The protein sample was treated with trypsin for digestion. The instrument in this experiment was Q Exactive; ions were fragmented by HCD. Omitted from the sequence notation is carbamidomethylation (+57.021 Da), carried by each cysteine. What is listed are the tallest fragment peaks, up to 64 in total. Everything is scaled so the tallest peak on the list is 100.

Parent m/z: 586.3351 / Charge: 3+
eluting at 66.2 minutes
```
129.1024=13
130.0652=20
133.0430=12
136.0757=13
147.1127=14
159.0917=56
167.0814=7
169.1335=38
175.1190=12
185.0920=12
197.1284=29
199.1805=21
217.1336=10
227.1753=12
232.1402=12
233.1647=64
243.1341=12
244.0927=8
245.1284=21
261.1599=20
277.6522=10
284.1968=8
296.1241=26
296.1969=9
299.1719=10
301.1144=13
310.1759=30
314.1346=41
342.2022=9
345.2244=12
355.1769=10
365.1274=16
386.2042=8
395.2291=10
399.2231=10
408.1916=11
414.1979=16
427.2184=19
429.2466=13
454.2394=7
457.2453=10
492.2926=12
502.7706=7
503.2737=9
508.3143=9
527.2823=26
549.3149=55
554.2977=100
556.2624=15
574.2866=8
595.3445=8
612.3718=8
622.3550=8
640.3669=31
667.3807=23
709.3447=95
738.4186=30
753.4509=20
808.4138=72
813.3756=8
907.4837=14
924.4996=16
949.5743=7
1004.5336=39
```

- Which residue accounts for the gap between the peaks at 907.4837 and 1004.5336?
  The step is 97.0499; proline (P) has residue mass 97.0528 and matches it.

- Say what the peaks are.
  Imm-C(cam) at 133.0430, y1 at 175.1190, a2 at 199.1805, b2 at 227.1753, y2 at 232.1402, internal GII at 284.1968, internal PVV at 296.1969, internal QGI at 299.1719, internal DQG at 301.1144, b3 at 342.2022, y3 at 345.2244, y6^2 at 355.1769, internal CGF at 365.1274, internal LDQG at 414.1979, y8^2 at 454.2394, y4 at 492.2926, y9^2 at 502.7706, y9^2 M+1 at 503.2737, b5 at 527.2823, y5 at 549.3149, a6 at 612.3718, b6-18 at 622.3550, b6 at 640.3669, y6 at 709.3447, b7 at 753.4509, y7 at 808.4138, y8 at 907.4837, b9 at 949.5743, y9 at 1004.5336

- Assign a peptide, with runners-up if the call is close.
  LLDQGIIPVVCGFLGR
Chance of being right: 0.99

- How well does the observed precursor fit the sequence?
  Taking 586.3308 as the calculated m/z, the error equals +7.3 ppm.